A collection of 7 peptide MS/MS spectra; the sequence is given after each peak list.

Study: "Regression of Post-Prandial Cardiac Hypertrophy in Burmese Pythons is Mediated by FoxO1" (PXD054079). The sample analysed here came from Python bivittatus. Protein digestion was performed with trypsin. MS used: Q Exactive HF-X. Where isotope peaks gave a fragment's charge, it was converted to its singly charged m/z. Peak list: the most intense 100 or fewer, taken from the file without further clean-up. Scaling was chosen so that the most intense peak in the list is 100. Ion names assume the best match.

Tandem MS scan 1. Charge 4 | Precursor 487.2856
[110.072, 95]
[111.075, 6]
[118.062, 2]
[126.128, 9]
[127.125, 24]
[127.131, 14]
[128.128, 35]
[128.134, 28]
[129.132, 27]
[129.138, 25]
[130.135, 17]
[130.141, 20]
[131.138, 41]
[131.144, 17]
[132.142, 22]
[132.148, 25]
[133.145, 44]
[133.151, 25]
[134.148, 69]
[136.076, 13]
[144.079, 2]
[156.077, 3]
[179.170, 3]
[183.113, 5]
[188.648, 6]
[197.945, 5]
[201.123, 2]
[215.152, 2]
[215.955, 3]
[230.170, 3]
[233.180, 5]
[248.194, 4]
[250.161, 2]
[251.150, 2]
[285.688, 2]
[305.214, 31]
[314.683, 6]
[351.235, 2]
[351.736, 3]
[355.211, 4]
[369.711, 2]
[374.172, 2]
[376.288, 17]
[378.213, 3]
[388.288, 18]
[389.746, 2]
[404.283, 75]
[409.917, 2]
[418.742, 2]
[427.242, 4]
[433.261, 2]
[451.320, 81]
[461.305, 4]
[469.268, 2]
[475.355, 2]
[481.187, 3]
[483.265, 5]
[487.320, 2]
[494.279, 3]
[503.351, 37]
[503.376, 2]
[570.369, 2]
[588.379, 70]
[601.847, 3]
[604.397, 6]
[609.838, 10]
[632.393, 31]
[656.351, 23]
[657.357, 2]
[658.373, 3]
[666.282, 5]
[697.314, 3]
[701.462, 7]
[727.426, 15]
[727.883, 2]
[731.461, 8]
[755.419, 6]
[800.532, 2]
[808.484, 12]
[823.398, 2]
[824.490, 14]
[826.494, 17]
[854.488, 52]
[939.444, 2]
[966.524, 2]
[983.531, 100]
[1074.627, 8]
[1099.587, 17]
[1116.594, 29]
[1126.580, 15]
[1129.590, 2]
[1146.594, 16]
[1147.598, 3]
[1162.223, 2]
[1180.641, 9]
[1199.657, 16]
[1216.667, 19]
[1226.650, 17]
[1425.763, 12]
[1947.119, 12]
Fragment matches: 110.072 -> imm H; 111.075 -> imm H M+1; 126.128 -> reporter; 127.125 -> reporter; 127.131 -> reporter; 128.128 -> reporter; 128.134 -> reporter; 129.132 -> reporter; 129.138 -> reporter; 130.135 -> reporter; 130.141 -> reporter; 131.138 -> reporter; 131.144 -> reporter; 132.142 -> reporter; 132.148 -> reporter; 133.145 -> reporter; 133.151 -> reporter; 134.148 -> reporter; 136.076 -> imm Y; 251.150 -> int. LH; 305.214 -> cleaved tag; 351.235 -> y3++; 376.288 -> a1; 404.283 -> b1; 451.320 -> y1; 475.355 -> a2; 481.187 -> int. E(al)VVE; 503.351 -> b2; 570.369 -> y2-H2O; 588.379 -> y2; 656.351 -> b3; 657.357 -> b3 M+1; 701.462 -> y3; 727.426 -> a4; 755.419 -> b4; 800.532 -> y4; 826.494 -> a5; 854.488 -> b5; 983.531 -> b6; 1074.627 -> y6-H2O; 1146.594 -> b7; 1147.598 -> b7 M+1; 1425.763 -> y9-H2O
Proposed peptides:
1. (tmtpro)-VVEVVEYVLHK(tmtpro) + an aluminium ion in place of three protons (+23.958 Da) (site open)	90%

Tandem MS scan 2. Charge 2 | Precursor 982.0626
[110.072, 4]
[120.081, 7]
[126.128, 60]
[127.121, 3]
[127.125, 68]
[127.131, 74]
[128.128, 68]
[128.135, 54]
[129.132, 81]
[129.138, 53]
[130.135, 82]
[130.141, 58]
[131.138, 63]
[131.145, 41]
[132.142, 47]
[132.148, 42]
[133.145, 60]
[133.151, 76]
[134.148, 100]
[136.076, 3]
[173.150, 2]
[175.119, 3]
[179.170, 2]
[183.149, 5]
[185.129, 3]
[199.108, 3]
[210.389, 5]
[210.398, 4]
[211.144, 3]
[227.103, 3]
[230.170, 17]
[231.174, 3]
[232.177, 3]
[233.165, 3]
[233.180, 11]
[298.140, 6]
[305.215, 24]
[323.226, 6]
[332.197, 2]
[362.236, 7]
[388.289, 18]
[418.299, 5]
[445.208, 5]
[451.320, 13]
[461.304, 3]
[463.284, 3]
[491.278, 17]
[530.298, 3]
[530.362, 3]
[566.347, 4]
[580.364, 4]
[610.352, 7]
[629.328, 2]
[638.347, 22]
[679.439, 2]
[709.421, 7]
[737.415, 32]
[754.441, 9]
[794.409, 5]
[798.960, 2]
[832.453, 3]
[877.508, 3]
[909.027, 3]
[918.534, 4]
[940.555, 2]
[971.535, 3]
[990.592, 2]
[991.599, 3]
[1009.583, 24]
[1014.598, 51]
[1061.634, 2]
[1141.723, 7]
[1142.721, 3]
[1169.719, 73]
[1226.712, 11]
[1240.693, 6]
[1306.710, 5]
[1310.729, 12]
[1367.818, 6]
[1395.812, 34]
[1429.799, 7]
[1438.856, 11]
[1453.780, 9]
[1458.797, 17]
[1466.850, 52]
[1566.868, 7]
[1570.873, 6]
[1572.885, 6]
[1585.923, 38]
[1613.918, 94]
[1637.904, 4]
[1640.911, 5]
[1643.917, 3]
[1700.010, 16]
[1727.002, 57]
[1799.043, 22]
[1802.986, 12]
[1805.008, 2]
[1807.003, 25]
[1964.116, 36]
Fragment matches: 120.081 -> imm F; 126.128 -> reporter; 127.121 -> reporter; 127.125 -> reporter; 127.131 -> reporter; 128.128 -> reporter; 128.135 -> reporter; 129.132 -> reporter; 129.138 -> reporter; 130.135 -> reporter; 130.141 -> reporter; 131.138 -> reporter; 131.145 -> reporter; 132.142 -> reporter; 132.148 -> reporter; 133.145 -> reporter; 133.151 -> reporter; 134.148 -> reporter; 185.129 -> int. LA; 199.108 -> int. PE-CO; 227.103 -> int. PE; 298.140 -> int. PEA; 305.215 -> cleaved tag; 332.197 -> y3-H2O; 362.236 -> b1; 445.208 -> int. PEAF; 463.284 -> a2; 491.278 -> b2; 530.362 -> int. K(tmtpro)P; 610.352 -> a3; 629.328 -> int. PEAFLA; 638.347 -> b3; 709.421 -> a4; 737.415 -> b4; 794.409 -> y7; 1141.723 -> a5; 1142.721 -> a5 M+1; 1169.719 -> b5; 1226.712 -> y8; 1367.818 -> a7; 1395.812 -> b7; 1438.856 -> a8; 1466.850 -> b8; 1585.923 -> a9; 1613.918 -> b9; 1727.002 -> b10
Proposed peptides:
1. (tmtpro)-GEFVK(tmtpro)PEAFLAF	99%

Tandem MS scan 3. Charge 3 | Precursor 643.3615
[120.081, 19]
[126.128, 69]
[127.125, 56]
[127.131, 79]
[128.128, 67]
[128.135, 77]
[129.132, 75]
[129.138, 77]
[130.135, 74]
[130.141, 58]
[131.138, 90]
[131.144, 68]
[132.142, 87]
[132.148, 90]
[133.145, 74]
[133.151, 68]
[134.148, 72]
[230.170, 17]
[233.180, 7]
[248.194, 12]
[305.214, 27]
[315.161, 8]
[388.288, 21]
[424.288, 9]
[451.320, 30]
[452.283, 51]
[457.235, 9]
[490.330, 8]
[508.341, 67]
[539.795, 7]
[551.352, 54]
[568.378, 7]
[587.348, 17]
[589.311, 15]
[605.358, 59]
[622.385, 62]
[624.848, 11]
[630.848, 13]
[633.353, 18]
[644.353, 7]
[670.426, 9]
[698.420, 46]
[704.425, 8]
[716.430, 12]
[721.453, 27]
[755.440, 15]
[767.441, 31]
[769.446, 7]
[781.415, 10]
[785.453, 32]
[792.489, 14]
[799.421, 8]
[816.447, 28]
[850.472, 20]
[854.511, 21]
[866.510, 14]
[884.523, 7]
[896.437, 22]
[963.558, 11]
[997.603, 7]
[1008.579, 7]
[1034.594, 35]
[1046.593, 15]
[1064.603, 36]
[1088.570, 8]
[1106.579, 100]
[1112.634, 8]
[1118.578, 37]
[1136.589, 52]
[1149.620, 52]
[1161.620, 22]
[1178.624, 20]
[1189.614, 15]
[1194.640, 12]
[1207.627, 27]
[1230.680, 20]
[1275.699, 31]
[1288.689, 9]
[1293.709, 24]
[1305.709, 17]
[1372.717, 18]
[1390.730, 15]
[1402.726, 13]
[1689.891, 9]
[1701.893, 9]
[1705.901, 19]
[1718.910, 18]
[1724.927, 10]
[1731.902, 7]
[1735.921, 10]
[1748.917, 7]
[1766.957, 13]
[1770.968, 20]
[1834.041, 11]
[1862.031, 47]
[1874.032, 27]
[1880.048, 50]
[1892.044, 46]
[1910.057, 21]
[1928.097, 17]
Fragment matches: 120.081 -> imm F; 126.128 -> reporter; 127.125 -> reporter; 127.131 -> reporter; 128.128 -> reporter; 128.135 -> reporter; 129.132 -> reporter; 129.138 -> reporter; 130.135 -> reporter; 130.141 -> reporter; 131.138 -> reporter; 131.144 -> reporter; 132.142 -> reporter; 132.148 -> reporter; 133.145 -> reporter; 133.151 -> reporter; 134.148 -> reporter; 305.214 -> cleaved tag; 424.288 -> a1; 451.320 -> y1; 452.283 -> b1; 457.235 -> y6-H2O++; 490.330 -> y2-H2O; 508.341 -> y2; 551.352 -> b2; 605.358 -> y3-NH3; 622.385 -> y3; 670.426 -> a3; 698.420 -> b3; 704.425 -> y4-NH3; 721.453 -> y4; 767.441 -> b4-H2O; 785.453 -> b4; 792.489 -> y5; 866.510 -> b5-H2O; 884.523 -> b5; 997.603 -> b6; 1118.578 -> b7-H2O; 1136.589 -> b7; 1189.614 -> b8-H2O; 1207.627 -> b8; 1288.689 -> b9-H2O; 1402.726 -> b10-H2O
Proposed peptides:
1. (tmtpro)-FVFSVLDAVNGK(tmtpro) with an aluminium ion in place of three protons (+23.958 Da); the site is not settled	90%

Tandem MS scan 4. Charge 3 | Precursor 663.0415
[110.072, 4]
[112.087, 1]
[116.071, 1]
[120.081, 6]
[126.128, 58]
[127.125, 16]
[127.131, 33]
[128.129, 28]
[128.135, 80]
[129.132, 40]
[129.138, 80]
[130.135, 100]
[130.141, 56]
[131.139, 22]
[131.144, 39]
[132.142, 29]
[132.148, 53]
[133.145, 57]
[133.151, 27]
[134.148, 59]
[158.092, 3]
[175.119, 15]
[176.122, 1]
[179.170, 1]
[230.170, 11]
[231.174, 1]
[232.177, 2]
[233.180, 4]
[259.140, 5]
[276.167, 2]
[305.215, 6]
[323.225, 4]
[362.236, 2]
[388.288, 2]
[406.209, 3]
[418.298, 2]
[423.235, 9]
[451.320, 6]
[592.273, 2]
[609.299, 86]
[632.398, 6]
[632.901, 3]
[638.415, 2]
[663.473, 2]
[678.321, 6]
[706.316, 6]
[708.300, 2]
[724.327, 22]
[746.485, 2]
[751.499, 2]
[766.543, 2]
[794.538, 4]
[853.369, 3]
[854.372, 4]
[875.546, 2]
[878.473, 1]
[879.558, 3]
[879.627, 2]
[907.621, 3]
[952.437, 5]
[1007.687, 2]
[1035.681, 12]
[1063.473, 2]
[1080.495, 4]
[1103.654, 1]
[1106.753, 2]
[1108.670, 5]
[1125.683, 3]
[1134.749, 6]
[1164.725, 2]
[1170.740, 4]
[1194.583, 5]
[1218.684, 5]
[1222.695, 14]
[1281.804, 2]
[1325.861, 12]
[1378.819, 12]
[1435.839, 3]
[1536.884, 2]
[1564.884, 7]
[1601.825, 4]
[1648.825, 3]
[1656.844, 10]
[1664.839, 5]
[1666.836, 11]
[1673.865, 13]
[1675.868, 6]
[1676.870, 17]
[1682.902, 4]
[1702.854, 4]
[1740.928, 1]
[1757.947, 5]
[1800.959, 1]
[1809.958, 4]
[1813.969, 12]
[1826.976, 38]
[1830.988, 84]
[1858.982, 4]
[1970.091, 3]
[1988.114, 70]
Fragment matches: 112.087 -> imm R-NH3; 120.081 -> imm F; 126.128 -> reporter; 127.125 -> reporter; 127.131 -> reporter; 128.129 -> reporter; 128.135 -> reporter; 129.132 -> reporter; 129.138 -> reporter; 130.135 -> reporter; 130.141 -> reporter; 131.139 -> reporter; 131.144 -> reporter; 132.142 -> reporter; 132.148 -> reporter; 133.145 -> reporter; 133.151 -> reporter; 134.148 -> reporter; 158.092 -> y1-NH3; 175.119 -> y1; 176.122 -> y1 M+1; 259.140 -> y2-NH3; 276.167 -> y2; 305.215 -> cleaved tag; 362.236 -> b1; 406.209 -> y3-NH3; 423.235 -> y3; 592.273 -> y5-NH3; 609.299 -> y5; 632.398 -> b6++; 632.901 -> b6++ M+1; 706.316 -> y6-H2O; 724.327 -> y6; 766.543 -> a2; 794.538 -> b2; 853.369 -> y7; 879.627 -> a3; 907.621 -> b3; 952.437 -> y8; 1007.687 -> a4; 1035.681 -> b4; 1063.473 -> y9-NH3; 1080.495 -> y9; 1106.753 -> a5; 1134.749 -> b5; 1378.819 -> b7; 1435.839 -> b8; 1536.884 -> a9; 1564.884 -> b9
Proposed peptides:
1. (tmtpro)-GK(tmtpro)LQVEN(deam)GEFTR	99%

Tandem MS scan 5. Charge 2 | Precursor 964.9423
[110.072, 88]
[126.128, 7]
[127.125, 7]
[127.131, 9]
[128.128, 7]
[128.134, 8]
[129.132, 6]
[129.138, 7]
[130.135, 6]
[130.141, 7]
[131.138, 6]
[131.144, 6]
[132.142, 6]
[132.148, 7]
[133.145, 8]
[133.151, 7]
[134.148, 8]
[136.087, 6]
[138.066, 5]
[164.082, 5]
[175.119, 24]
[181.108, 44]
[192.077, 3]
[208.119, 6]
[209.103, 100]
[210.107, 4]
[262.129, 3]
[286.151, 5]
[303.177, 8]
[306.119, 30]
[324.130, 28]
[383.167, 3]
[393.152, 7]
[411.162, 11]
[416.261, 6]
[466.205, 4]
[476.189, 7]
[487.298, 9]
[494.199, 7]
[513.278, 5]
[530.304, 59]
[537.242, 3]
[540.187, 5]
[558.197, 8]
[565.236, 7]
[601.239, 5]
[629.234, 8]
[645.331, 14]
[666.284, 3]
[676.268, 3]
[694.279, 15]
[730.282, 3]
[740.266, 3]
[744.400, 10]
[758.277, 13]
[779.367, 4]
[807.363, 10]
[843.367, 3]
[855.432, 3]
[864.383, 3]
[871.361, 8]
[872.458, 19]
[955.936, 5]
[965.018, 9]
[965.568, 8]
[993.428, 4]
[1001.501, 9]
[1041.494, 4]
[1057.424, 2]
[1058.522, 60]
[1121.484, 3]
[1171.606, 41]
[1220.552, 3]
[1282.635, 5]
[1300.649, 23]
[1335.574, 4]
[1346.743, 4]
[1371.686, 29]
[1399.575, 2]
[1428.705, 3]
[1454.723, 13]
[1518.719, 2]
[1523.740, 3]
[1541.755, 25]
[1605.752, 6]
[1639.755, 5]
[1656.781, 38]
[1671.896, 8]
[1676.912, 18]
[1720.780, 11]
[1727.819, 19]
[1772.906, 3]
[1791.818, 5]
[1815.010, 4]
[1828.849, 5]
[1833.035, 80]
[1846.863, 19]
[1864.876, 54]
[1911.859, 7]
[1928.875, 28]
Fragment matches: 110.072 -> imm H; 126.128 -> reporter; 127.125 -> reporter; 127.131 -> reporter; 128.128 -> reporter; 128.134 -> reporter; 129.132 -> reporter; 129.138 -> reporter; 130.135 -> reporter; 130.141 -> reporter; 131.138 -> reporter; 131.144 -> reporter; 132.142 -> reporter; 132.148 -> reporter; 133.145 -> reporter; 133.151 -> reporter; 134.148 -> reporter; 175.119 -> y1; 181.108 -> a2; 209.103 -> b2; 210.107 -> b2 M+1; 286.151 -> y2-NH3; 303.177 -> y2; 306.119 -> b3-H2O; 324.130 -> b3; 383.167 -> a4; 393.152 -> b4-H2O; 411.162 -> b4; 416.261 -> y3; 494.199 -> b5-CH4SO; 513.278 -> y4-NH3; 530.304 -> y4; 540.187 -> b5-H2O; 558.197 -> b5; 565.236 -> b6-CH4SO; 601.239 -> a6; 629.234 -> b6; 645.331 -> y5; 694.279 -> b7-CH4SO; 730.282 -> a7; 740.266 -> b7-H2O; 744.400 -> y6; 758.277 -> b7; 807.363 -> b8-CH4SO; 843.367 -> a8; 855.432 -> y7-NH3; 864.383 -> b9-CH4SO; 871.361 -> b8; 872.458 -> y7; 955.936 -> prec-H2O++; 993.428 -> b10-CH4SO; 1001.501 -> y8; 1041.494 -> y9-NH3; 1057.424 -> b10; 1058.522 -> y9; 1121.484 -> b11-CH4SO; 1171.606 -> y10; 1220.552 -> b12-CH4SO; 1282.635 -> y11-H2O; 1300.649 -> y11; 1335.574 -> b13-CH4SO; 1371.686 -> y12; 1399.575 -> b13; 1454.723 -> y13-CH4SO; 1518.719 -> y13; 1541.755 -> y14-CH4SO; 1605.752 -> y14; 1656.781 -> y15-CH4SO; 1720.780 -> y15; 1727.819 -> y16-CH4SO; 1791.818 -> y16; 1928.875 -> prec
Proposed peptides:
1. HADSM(ox)AELGEQVDNLQR	99%

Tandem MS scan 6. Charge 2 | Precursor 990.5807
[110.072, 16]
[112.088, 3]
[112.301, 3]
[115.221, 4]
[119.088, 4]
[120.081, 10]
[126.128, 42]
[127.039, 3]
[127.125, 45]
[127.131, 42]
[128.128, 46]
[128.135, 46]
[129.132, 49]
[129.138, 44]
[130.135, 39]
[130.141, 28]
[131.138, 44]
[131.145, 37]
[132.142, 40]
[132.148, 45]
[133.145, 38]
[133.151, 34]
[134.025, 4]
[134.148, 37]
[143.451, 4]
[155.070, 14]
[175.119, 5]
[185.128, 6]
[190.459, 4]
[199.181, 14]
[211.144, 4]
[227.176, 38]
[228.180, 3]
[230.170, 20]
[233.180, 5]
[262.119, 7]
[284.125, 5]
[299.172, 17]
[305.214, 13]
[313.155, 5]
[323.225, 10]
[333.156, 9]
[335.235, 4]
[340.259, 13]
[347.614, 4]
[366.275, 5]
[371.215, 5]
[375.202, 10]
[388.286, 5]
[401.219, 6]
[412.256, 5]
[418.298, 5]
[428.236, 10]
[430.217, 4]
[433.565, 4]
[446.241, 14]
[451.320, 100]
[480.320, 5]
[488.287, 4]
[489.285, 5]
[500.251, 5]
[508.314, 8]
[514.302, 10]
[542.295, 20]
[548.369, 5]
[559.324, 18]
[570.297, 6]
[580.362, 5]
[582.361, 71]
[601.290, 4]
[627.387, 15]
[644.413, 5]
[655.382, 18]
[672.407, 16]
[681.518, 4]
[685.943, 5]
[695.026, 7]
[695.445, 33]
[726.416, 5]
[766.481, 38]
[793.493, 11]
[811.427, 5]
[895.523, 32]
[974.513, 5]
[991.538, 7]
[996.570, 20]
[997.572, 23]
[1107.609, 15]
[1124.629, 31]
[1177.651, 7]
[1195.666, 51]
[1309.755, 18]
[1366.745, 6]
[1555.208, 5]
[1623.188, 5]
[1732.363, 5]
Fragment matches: 120.081 -> imm F; 126.128 -> reporter; 127.125 -> reporter; 127.131 -> reporter; 128.128 -> reporter; 128.135 -> reporter; 129.132 -> reporter; 129.138 -> reporter; 130.135 -> reporter; 130.141 -> reporter; 131.138 -> reporter; 131.145 -> reporter; 132.142 -> reporter; 132.148 -> reporter; 133.145 -> reporter; 133.151 -> reporter; 134.148 -> reporter; 185.128 -> int. LA; 199.181 -> a2; 227.176 -> b2; 228.180 -> b2 M+1; 262.119 -> int. NF; 299.172 -> int. LAN; 305.214 -> cleaved tag; 333.156 -> int. ANF; 340.259 -> b3; 375.202 -> int. NFL; 412.256 -> int. LLAN; 446.241 -> int. LANF; 451.320 -> y1; 508.314 -> b5-NH3; 582.361 -> y2; 644.413 -> a6; 655.382 -> b6-NH3; 672.407 -> b6; 695.445 -> y3; 766.481 -> y4; 895.523 -> y5; 996.570 -> y6; 997.572 -> y6 M+1; 1107.609 -> y7-NH3; 1124.629 -> y7; 1177.651 -> y8-H2O; 1195.666 -> y8
Proposed peptides:
1. ILLANFLAQTEALMK(tmtpro)	99%

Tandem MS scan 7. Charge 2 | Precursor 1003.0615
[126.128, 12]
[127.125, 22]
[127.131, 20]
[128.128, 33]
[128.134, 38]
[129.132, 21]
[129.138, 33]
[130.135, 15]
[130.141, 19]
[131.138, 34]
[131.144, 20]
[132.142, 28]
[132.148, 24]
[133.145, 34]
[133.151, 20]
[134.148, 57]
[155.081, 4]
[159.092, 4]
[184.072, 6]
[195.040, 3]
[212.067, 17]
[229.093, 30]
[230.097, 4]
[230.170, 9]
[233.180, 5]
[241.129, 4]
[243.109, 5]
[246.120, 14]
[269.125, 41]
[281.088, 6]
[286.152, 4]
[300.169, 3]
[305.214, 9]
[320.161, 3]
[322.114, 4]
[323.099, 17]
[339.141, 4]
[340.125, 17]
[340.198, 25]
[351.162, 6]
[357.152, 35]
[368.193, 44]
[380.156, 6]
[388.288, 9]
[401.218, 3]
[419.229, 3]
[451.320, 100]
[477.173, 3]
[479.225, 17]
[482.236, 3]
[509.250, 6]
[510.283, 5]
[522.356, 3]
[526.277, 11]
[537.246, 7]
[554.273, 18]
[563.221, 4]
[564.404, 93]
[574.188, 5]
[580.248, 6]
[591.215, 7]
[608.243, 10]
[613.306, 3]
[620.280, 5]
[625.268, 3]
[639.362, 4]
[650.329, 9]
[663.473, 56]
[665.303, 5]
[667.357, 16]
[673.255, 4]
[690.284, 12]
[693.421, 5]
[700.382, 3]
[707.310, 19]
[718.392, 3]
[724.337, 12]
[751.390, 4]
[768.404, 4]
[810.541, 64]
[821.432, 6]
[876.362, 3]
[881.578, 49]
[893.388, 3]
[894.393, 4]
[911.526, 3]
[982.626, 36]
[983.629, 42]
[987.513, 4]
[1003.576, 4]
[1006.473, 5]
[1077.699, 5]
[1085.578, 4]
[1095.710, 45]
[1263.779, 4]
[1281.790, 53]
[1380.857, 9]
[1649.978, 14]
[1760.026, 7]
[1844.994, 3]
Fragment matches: 126.128 -> reporter; 127.125 -> reporter; 127.131 -> reporter; 128.128 -> reporter; 128.134 -> reporter; 129.132 -> reporter; 129.138 -> reporter; 130.135 -> reporter; 130.141 -> reporter; 131.138 -> reporter; 131.144 -> reporter; 132.142 -> reporter; 132.148 -> reporter; 133.145 -> reporter; 133.151 -> reporter; 134.148 -> reporter; 155.081 -> int. PG; 159.092 -> imm W; 212.067 -> b2-NH3; 229.093 -> b2; 230.097 -> b2 M+1; 243.109 -> int. NQ; 269.125 -> int. PGN; 300.169 -> int. WL; 305.214 -> cleaved tag; 320.161 -> int. TAF; 339.141 -> b3-H2O; 340.125 -> b3-NH3; 357.152 -> b3; 368.193 -> int. PGNV; 401.218 -> int. WLT; 419.229 -> int. TAFV; 451.320 -> y1; 554.273 -> int. PGNVW; 564.404 -> y2; 608.243 -> b6-NH3; 625.268 -> b6; 663.473 -> y3; 667.357 -> int. PGNVWL; 707.310 -> b7-NH3; 724.337 -> b7; 810.541 -> y4; 881.578 -> y5; 893.388 -> b8-NH3; 982.626 -> y6; 983.629 -> y6 M+1; 1006.473 -> b9-NH3; 1077.699 -> y7-H2O; 1095.710 -> y7; 1263.779 -> y8-H2O; 1281.790 -> y8; 1380.857 -> y9
Proposed peptides:
1. NNQPGNVWLTAFVLK(tmtpro)	99%